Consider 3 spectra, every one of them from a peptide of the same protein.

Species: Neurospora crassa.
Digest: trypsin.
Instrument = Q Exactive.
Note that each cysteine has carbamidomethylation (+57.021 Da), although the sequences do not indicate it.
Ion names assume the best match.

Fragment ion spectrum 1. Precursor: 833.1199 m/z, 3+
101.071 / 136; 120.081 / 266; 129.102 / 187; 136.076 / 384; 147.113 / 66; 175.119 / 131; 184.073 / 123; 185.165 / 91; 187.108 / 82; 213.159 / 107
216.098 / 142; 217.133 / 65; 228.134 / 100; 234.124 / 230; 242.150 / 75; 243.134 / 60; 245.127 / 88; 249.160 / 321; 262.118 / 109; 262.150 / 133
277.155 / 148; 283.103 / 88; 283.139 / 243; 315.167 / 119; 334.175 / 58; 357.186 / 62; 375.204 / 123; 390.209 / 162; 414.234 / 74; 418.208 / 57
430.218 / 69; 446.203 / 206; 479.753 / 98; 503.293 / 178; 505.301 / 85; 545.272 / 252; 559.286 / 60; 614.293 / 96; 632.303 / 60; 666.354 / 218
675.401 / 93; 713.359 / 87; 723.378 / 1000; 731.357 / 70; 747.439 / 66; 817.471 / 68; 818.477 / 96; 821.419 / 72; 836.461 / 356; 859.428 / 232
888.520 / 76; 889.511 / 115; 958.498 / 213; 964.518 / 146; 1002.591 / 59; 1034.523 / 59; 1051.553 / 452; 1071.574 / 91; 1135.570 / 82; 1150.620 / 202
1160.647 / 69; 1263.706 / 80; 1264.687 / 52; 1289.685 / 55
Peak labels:
175.12: y1
262.15: y2
390.21: y3
503.29: y4
666.35: y5
723.38: y6
836.46: y7
964.52: y8
1051.55: y9
1150.62: y10
1263.71: y11
277.16: b2
559.29: b5
821.42: b7
1135.57: b10
245.13: y2-NH3
1034.52: y9-NH3
249.16: a2
185.17: int VL-CO
187.11: int VS
213.16: int VL
216.10: int SQ
228.13: int VQ
242.15: int QL
283.14: int PGQ
315.17: int SVQ
334.18: int LGY
414.23: int VSVQ
446.20: int PGQY
545.27: int PGQYV
632.30: int PGQYVS
101.07: imm. Q
136.08: imm. Y
ID: YLPGQYVSVQVLVSQLGYLQSR - confident, 99%

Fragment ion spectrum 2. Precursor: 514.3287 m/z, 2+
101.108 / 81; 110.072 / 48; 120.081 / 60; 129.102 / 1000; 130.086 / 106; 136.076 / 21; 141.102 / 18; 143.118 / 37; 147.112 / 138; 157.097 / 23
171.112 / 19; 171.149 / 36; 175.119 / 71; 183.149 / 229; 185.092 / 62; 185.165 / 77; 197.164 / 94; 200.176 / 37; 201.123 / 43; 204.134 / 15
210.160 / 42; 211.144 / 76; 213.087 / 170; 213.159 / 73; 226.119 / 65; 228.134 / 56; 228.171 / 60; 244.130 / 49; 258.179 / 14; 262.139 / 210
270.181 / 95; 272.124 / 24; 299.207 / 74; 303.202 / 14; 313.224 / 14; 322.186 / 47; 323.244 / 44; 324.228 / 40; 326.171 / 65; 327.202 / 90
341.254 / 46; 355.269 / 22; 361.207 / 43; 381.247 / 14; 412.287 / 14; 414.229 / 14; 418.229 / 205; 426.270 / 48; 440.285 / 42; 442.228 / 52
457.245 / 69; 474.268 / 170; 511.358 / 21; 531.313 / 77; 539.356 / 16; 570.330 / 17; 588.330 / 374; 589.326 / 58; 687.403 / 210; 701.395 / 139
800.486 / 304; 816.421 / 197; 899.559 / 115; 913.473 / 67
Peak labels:
147.11: y1
262.14: y2
361.21: y3
418.23: y4
531.31: y5
588.33: y6
687.40: y7
800.49: y8
899.56: y9
228.17: b2
341.25: b3
129.10: y1-H2O
130.09: y1-NH3
244.13: y2-H2O
210.16: b2-H2O
211.14: b2-NH3
323.24: b3-H2O
324.23: b3-NH3
101.11: a1
200.18: a2
228.13: int GLG
270.18: int LVG
272.12: int GVD
327.20: int VGLG
ID: KVLVGLGVDK - confident, 99%

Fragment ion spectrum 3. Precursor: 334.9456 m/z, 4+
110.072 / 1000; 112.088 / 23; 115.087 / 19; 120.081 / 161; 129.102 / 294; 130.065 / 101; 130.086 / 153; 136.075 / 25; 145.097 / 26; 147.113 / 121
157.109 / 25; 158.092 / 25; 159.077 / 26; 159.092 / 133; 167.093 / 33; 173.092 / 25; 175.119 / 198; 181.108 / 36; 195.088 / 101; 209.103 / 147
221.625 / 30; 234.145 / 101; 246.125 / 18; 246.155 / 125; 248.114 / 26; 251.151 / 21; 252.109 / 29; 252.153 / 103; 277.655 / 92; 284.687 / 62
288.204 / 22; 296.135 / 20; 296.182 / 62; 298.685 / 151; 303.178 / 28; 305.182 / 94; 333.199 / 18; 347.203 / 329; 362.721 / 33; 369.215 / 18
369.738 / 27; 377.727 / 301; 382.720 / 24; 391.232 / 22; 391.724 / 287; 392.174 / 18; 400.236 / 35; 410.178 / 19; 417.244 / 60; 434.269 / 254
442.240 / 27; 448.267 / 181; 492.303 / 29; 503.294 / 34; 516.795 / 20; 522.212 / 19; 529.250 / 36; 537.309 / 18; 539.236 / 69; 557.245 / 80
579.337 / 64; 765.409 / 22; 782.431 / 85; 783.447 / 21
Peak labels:
147.11: y1
234.15: y2
305.18: y3
442.24: y4
221.63: y4 2+
157.11: b2 2+
298.69: b5 2+
391.72: b6 2+
448.27: b7 2+
516.80: b8 2+
129.10: y1-H2O
130.09: y1-NH3
537.31: y5-H2O
296.18: b2-NH3
492.30: b4-NH3
579.34: b5-NH3
765.41: b6-NH3
382.72: b6-H2O 2+
159.08: int AS
181.11: int HA-CO
209.10: int HA
251.15: int IH
296.14: int HAS
110.07: imm. H
112.09: imm. R-NH3
159.09: imm. W
ID: RRPVSWIHASK - confident, 99%

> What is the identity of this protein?
nitric oxide dioxygenase (NCU10051, Q7S074).

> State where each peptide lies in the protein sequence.
YLPGQYVSVQVLVSQLGYLQSR (232-253), RRPVSWIHASK (348-358), KVLVGLGVDK (440-449).

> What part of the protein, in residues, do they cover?
covered=43; length=465 residues; coverage=9%